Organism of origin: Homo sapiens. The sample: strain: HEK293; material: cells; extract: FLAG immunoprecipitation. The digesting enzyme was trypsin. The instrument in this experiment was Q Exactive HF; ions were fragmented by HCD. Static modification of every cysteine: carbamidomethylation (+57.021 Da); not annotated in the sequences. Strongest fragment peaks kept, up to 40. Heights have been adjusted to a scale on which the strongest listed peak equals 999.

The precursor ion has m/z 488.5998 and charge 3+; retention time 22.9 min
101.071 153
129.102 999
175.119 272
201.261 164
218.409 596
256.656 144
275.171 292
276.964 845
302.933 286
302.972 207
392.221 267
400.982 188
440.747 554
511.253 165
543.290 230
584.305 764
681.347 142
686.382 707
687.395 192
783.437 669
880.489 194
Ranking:
- TKGEPAPPPGKAGEK [60%]
Observed mass: 1462.778 Da
Annotation: y1-H2O = 129.102 | y8 2+ = 392.221 | y9 2+ = 440.747 | b6 = 584.305 | y7 = 686.382 | y8 = 783.437 | y9 = 880.489